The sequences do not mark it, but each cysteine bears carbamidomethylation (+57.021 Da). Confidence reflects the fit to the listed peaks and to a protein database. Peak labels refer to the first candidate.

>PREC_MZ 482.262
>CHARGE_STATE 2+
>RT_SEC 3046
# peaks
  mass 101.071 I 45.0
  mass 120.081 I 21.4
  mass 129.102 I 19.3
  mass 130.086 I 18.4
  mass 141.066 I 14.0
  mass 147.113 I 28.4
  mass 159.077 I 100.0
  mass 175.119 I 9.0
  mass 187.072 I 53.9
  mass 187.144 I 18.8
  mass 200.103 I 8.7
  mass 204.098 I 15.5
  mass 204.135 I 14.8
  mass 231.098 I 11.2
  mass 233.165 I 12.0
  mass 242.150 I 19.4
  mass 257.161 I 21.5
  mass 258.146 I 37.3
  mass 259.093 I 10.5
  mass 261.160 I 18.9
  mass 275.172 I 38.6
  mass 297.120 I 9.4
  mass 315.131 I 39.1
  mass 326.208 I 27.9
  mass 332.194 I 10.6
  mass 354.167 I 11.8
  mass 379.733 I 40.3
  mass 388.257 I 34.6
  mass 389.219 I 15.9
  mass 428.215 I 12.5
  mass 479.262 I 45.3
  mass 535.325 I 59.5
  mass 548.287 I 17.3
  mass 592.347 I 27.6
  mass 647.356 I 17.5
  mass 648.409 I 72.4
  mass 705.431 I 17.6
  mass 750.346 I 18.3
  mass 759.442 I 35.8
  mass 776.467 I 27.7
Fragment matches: y1 at 147.113; y2 at 204.135; y3 at 332.194; y4 at 479.262; y5 at 592.347; y6 at 705.431; b2 at 259.093; y1-H2O at 129.102; y1-NH3 at 130.086; b3-H2O at 354.167; a2 at 231.098; int LFQ at 389.219; immonium Q at 101.071; immonium F at 120.081
Peptide: EELLFQGK
Assignment confidence: 0.99
Modified residues: none | Monoisotopic mass: 962.5073 Da | Intensity explained: 28% | Cleavages seen: 6 of 7 | Precursor neutral mass: 962.509 Da

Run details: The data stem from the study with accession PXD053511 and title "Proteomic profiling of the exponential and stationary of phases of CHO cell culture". The origin of the sample is Cricetulus griseus. Experimental condition: strain: CHO-K1GS (non-antibody producing); material: cell pellet; medium: CD FortiCHO with 4 mM L-glutamine; treatment: cycloheximide before harvest; dose: 100 µg/ml for 5 min; time: 96 h (exponential phase). Cleaved with trypsin. Acquired on Orbitrap Eclipse with HCD.